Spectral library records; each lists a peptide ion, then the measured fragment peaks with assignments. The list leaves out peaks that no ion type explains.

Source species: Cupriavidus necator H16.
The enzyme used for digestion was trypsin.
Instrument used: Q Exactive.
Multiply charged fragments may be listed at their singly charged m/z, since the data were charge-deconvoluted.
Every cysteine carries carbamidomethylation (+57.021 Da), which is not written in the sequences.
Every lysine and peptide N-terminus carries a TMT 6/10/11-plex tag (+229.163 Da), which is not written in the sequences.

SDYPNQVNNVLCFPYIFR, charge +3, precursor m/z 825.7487
mz = 101.072, int = 123, ann = Imm-Q
mz = 120.082, int = 168, ann = Imm-F
mz = 136.076, int = 165, ann = Imm-Y
mz = 175.120, int = 212, ann = y1
mz = 186.125, int = 59, ann = VN-CO internal
mz = 212.104, int = 200, ann = PN internal
mz = 214.120, int = 69, ann = VN internal
mz = 229.094, int = 108, ann = NN internal
mz = 230.171, int = 165, ann = tag ion
mz = 233.129, int = 65, ann = YP-CO internal
mz = 245.130, int = 35, ann = FP internal
mz = 261.125, int = 174, ann = YP internal
mz = 274.123, int = 38, ann = LC internal
mz = 305.162, int = 39, ann = y2-NH3
mz = 322.188, int = 97, ann = y2
mz = 328.162, int = 86, ann = VNN internal
mz = 340.162, int = 70, ann = PNQ internal
mz = 374.209, int = 67, ann = PYI internal
mz = 432.231, int = 570, ann = b2
mz = 435.272, int = 56, ann = y3
mz = 567.298, int = 75, ann = a3
mz = 595.294, int = 999, ann = b3
mz = 678.363, int = 78, ann = y5-NH3
mz = 692.348, int = 91, ann = b4
mz = 695.388, int = 300, ann = y5
mz = 806.389, int = 483, ann = b5
mz = 842.457, int = 247, ann = y6
mz = 906.452, int = 79, ann = a6
mz = 934.450, int = 751, ann = b6
mz = 1002.487, int = 409, ann = y7
mz = 1033.515, int = 116, ann = b7
mz = 1115.571, int = 560, ann = y8
mz = 1214.636, int = 92, ann = y9
mz = 1261.607, int = 73, ann = b9
mz = 1328.679, int = 74, ann = y10
mz = 1360.672, int = 105, ann = b10
mz = 1425.689, int = 45, ann = y11-NH3
mz = 1442.725, int = 152, ann = y11
Assignment confidence: confident

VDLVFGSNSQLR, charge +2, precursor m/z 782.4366
mz = 101.072, int = 36, ann = Imm-Q
mz = 112.088, int = 36, ann = Imm-R-NH3
mz = 120.082, int = 59, ann = Imm-F
mz = 158.093, int = 51, ann = y1-NH3
mz = 175.120, int = 241, ann = y1
mz = 230.172, int = 557, ann = tag ion
mz = 271.176, int = 36, ann = y2-NH3
mz = 301.245, int = 91, ann = a1
mz = 329.241, int = 90, ann = b1
mz = 444.267, int = 286, ann = b2
mz = 557.352, int = 125, ann = b3
mz = 656.420, int = 139, ann = b4
mz = 761.389, int = 52, ann = y7
mz = 773.438, int = 28, ann = parent-H2O^2
mz = 803.488, int = 55, ann = b5
mz = 860.511, int = 33, ann = b6
mz = 908.461, int = 98, ann = y8
mz = 1007.528, int = 65, ann = y9
mz = 1120.612, int = 159, ann = y10
mz = 1235.641, int = 114, ann = y11
mz = 1563.876, int = 999, ann = parent
Assignment confidence: confident

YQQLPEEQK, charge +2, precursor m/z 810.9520
mz = 101.072, int = 25, ann = Imm-Q
mz = 136.077, int = 34, ann = Imm-Y
mz = 230.172, int = 999, ann = tag ion
mz = 365.241, int = 86, ann = a1
mz = 376.278, int = 172, ann = y1
mz = 393.236, int = 178, ann = b1
mz = 493.301, int = 28, ann = a2
mz = 504.336, int = 74, ann = y2
mz = 521.295, int = 142, ann = b2
mz = 621.358, int = 104, ann = a3
mz = 633.380, int = 66, ann = y3
mz = 649.354, int = 320, ann = b3
mz = 734.445, int = 96, ann = a4
mz = 762.437, int = 278, ann = b4
mz = 972.561, int = 93, ann = y6
mz = 988.532, int = 26, ann = b6
mz = 1100.620, int = 31, ann = y7
mz = 1117.574, int = 44, ann = b7
mz = 1211.650, int = 39, ann = y8-NH3
mz = 1228.679, int = 24, ann = y8
mz = 1245.629, int = 36, ann = b8
Assignment confidence: confident

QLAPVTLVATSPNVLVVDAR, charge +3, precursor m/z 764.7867
mz = 101.072, int = 29, ann = Imm-Q
mz = 143.119, int = 41, ann = VA-CO internal
mz = 155.082, int = 33, ann = AT-H2O internal
mz = 158.093, int = 52, ann = y1-NH3
mz = 169.135, int = 82, ann = PV-CO internal
mz = 171.114, int = 36, ann = VA internal
mz = 173.093, int = 28, ann = AT internal
mz = 175.120, int = 224, ann = y1
mz = 185.166, int = 50, ann = LV-CO internal
mz = 187.145, int = 46, ann = TL-CO internal
mz = 197.129, int = 56, ann = PV internal
mz = 212.104, int = 167, ann = PN internal
mz = 213.161, int = 51, ann = LV internal
mz = 214.120, int = 29, ann = NV internal
mz = 215.140, int = 41, ann = TL internal
mz = 229.131, int = 38, ann = y2-NH3
mz = 230.172, int = 246, ann = tag ion
mz = 246.157, int = 631, ann = y2
mz = 280.167, int = 350, ann = y5^2
mz = 298.178, int = 80, ann = PVT internal
mz = 311.173, int = 167, ann = PNV internal
mz = 358.230, int = 141, ann = b1
mz = 361.185, int = 39, ann = y3
mz = 398.205, int = 29, ann = SPNV internal
mz = 424.257, int = 68, ann = PNVL internal
mz = 460.254, int = 41, ann = y4
mz = 471.315, int = 215, ann = b2
mz = 514.356, int = 39, ann = a3
mz = 523.327, int = 35, ann = PNVLV internal
mz = 542.352, int = 999, ann = b3
mz = 559.323, int = 79, ann = y5
mz = 639.406, int = 178, ann = b4
mz = 672.406, int = 120, ann = y6
mz = 710.479, int = 55, ann = a5
mz = 738.474, int = 286, ann = b5
mz = 771.474, int = 56, ann = y7
mz = 821.511, int = 744, ann = b6-H2O
mz = 839.521, int = 724, ann = b6
mz = 885.518, int = 52, ann = y8
mz = 934.596, int = 273, ann = b7-H2O
mz = 952.605, int = 218, ann = b7
mz = 982.570, int = 551, ann = y9
mz = 1051.676, int = 73, ann = b8
mz = 1069.602, int = 191, ann = y10
mz = 1122.709, int = 29, ann = b9
mz = 1170.650, int = 264, ann = y11
mz = 1223.669, int = 37, ann = y12-H2O
mz = 1241.686, int = 210, ann = y12
mz = 1340.759, int = 54, ann = y13
Assignment confidence: confident